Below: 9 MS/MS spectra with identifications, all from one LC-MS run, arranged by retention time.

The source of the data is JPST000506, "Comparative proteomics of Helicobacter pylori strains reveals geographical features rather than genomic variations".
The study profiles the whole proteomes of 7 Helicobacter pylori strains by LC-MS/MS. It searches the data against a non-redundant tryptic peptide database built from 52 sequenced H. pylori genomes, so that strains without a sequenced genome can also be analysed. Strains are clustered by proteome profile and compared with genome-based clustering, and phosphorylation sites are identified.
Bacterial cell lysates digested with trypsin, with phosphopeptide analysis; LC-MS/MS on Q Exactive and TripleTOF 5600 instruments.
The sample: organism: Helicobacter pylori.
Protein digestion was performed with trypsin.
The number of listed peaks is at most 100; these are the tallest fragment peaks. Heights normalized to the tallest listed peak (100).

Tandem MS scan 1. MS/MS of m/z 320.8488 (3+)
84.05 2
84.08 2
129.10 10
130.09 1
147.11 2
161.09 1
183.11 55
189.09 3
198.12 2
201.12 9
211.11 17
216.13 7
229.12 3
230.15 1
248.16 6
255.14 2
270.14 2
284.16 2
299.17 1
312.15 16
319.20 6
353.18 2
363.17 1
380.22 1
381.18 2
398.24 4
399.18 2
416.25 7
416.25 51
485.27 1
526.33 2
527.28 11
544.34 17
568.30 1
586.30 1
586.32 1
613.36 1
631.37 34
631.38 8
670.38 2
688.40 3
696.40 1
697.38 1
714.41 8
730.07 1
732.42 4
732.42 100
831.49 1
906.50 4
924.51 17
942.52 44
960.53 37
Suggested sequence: EVTSKPATK
Match probability: 99%
Mods: none
Peaks accounted for:
147.11	y1
248.16	y2
319.20	y3
416.25	y4
544.34	y5
631.38	y6
732.42	y7
831.49	y8
229.12	b2
129.10	y1-H2O
130.09	y1-NH3
230.15	y2-H2O
398.24	y4-H2O
526.33	y5-H2O
613.36	y6-H2O
714.41	y7-H2O
211.11	b2-H2O
312.15	b3-H2O
399.18	b4-H2O
527.28	b5-H2O
201.12	a2
960.53	p
161.09	internal TS-CO
189.09	internal TS
198.12	internal SK-H2O
216.13	internal SK
270.14	internal PAT

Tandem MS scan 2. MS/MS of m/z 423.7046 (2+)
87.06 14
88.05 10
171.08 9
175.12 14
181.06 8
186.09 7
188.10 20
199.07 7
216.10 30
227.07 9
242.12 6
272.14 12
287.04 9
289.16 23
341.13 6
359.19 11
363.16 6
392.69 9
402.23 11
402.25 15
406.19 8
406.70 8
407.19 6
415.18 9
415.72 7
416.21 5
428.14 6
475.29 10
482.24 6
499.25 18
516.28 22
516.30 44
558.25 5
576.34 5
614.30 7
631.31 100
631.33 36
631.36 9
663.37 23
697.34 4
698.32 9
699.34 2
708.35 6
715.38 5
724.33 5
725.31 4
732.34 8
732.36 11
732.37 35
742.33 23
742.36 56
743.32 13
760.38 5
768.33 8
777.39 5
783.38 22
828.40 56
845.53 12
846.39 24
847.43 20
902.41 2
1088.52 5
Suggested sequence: NTDNLNR
Match probability: 99%
Mods: none
Peaks accounted for:
175.12	y1
289.16	y2
402.25	y3
516.30	y4
631.31	y5
732.36	y6
216.10	b2
558.25	b5
272.14	y2-NH3
199.07	b2-NH3
428.14	b4-NH3
87.06	a1
188.10	a2

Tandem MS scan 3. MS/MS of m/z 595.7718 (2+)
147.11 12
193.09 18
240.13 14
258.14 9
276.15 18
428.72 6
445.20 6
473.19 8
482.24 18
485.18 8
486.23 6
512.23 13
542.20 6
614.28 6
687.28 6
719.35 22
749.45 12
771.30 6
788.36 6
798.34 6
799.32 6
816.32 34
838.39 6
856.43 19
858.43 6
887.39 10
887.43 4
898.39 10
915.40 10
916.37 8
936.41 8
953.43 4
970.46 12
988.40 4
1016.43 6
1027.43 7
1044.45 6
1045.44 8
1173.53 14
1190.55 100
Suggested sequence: GYNHSQEVEK
Match probability: 99%
Mods: none
Peaks accounted for:
147.11	y1
276.15	y2
719.35	y6
856.43	y7
428.72	y7++
970.46	y8
687.28	b6
816.32	b7
915.40	b8
1044.45	b9
258.14	y2-H2O
953.43	y8-NH3
542.20	b5-NH3
1027.43	b9-NH3
887.39	a8
1016.43	a9

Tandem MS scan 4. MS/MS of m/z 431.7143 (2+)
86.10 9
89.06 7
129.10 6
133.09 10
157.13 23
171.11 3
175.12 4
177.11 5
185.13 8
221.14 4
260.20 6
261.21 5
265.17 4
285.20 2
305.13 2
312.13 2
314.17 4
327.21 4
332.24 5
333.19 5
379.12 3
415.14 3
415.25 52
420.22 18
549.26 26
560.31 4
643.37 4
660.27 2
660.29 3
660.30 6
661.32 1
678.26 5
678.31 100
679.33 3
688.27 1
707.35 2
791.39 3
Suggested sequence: AIEESSAR
Match probability: 99%
Mods: none
Peaks accounted for:
175.12	y1
333.19	y3
420.22	y4
549.26	y5
678.31	y6
791.39	y7
314.17	b3
660.29	y6-H2O
157.13	a2

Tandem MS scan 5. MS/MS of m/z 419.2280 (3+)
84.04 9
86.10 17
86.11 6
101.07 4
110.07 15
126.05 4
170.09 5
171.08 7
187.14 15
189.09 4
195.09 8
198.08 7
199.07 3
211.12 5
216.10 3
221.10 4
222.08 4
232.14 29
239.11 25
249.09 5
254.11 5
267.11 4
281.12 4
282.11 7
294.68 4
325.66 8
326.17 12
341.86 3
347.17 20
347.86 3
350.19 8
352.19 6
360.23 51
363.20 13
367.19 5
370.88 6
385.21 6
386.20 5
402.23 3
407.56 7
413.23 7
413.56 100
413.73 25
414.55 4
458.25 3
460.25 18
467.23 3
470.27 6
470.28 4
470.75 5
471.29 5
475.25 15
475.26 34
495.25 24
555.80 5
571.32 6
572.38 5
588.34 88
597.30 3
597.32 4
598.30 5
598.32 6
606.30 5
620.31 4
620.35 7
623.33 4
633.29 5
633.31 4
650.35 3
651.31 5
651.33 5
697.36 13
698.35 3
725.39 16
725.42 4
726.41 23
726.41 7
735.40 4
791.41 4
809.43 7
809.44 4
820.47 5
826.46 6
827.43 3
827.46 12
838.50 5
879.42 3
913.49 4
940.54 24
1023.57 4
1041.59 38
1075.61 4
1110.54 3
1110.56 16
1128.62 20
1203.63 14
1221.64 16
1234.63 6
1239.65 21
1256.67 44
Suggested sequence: QSTITHIDGRK
Match probability: 99%
Mods: none
Peaks accounted for:
360.23	y3
475.26	y4
588.34	y5
294.68	y5++
725.39	y6
363.20	y6++
826.46	y7
413.73	y7++
470.27	y8++
216.10	b2
571.32	y5-NH3
809.43	y7-NH3
1023.57	y9-NH3
1110.56	y10-NH3
555.80	y10-NH3++
198.08	b2-H2O
199.07	b2-NH3
651.31	b6-NH3
325.66	b6-H2O++
879.42	b8-NH3
101.07	a1
413.23	p-H2O+++
413.56	p-NH3+++
467.23	internal THID
84.04	immonium Q-NH3
110.07	immonium H

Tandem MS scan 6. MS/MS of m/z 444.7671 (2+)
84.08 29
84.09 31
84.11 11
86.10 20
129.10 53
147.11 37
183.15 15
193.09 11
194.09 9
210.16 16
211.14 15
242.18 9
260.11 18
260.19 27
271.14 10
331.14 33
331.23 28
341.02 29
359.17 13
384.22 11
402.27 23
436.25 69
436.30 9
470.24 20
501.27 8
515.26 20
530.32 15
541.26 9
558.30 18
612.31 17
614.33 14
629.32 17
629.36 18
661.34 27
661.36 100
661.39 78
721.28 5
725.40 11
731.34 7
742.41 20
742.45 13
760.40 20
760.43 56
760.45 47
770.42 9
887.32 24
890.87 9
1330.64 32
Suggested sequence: KVMQAALK
Match probability: 99%
Mods: none
Peaks accounted for:
147.11	y1
260.19	y2
331.23	y3
402.27	y4
530.32	y5
661.36	y6
760.43	y7
558.30	b5
629.36	b6
742.41	b7
129.10	y1-H2O
242.18	y2-H2O
210.16	b2-H2O
211.14	b2-NH3
470.24	b4-NH3
271.14	b5-NH3++
612.31	b6-NH3
725.40	b7-NH3
436.25	p-NH3++
331.14	internal MQA
359.17	internal VMQ
384.22	internal QAAL
84.08	immonium K-NH3
86.10	immonium L/I

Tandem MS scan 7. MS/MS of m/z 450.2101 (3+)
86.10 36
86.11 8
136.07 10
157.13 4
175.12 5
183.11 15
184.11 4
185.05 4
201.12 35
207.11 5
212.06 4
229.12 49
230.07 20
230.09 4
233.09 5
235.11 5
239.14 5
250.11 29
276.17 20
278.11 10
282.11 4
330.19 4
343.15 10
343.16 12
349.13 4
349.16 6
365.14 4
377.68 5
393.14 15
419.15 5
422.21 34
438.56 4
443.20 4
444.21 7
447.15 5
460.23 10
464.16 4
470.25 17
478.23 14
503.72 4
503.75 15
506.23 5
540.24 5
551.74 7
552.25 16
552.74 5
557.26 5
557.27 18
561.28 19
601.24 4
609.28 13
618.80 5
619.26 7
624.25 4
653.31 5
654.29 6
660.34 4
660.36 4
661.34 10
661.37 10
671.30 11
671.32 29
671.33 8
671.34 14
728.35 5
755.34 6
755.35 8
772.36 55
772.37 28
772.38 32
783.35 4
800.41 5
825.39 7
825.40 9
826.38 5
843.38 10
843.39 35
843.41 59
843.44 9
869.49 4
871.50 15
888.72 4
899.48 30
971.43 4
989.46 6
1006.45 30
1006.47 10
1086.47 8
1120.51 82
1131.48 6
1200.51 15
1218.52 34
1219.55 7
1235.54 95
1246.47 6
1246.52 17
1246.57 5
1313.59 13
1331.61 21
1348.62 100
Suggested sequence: LDNYTTNNHTR
Match probability: 95%
Mods: none
Peaks accounted for:
175.12	y1
276.17	y2
843.41	y7
422.21	y7++
1006.47	y8
1120.51	y9
1235.54	y10
229.12	b2
343.16	b3
506.23	b4
825.40	y7-H2O
826.38	y7-NH3
552.25	y9-NH3++
1218.52	y10-NH3
609.28	y10-H2O++
201.12	a2
478.23	a4
444.21	p-H2O+++
1348.62	p
393.14	internal DNY
86.10	immonium L/I

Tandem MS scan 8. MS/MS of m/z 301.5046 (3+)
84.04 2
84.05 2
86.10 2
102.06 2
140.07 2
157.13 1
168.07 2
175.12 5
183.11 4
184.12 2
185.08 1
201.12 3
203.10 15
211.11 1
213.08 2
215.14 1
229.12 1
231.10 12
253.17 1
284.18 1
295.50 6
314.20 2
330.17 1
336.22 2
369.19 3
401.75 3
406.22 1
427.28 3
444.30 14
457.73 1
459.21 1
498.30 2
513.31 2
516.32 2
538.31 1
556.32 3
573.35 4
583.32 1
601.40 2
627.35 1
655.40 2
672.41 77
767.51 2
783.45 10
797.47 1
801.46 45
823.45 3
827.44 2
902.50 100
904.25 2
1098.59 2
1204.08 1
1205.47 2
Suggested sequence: TEVEIRR
Match probability: 99%
Mods: none
Peaks accounted for:
175.12	y1
444.30	y3
573.35	y4
672.41	y5
801.46	y6
231.10	b2
459.21	b4
314.20	y2-NH3
556.32	y4-NH3
783.45	y6-H2O
213.08	b2-H2O
203.10	a2
295.50	p-H2O+++
902.50	p
201.12	internal EV-CO
211.11	internal EV-H2O
229.12	internal EV
498.30	internal VEIR
84.04	immonium E-H2O

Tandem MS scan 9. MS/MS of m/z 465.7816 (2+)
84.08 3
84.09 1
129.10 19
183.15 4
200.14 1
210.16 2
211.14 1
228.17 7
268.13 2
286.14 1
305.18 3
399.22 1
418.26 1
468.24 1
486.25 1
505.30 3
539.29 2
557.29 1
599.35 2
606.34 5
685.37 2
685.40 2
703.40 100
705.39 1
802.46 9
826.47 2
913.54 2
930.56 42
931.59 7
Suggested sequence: KVPTSLSAK
Match probability: 99%
Mods: none
Peaks accounted for:
305.18	y3
418.26	y4
505.30	y5
606.34	y6
703.40	y7
802.46	y8
228.17	b2
129.10	y1-H2O
200.14	y2-H2O
685.40	y7-H2O
210.16	b2-H2O
211.14	b2-NH3
930.56	p
399.22	internal PTSL
486.25	internal PTSLS
557.29	internal PTSLSA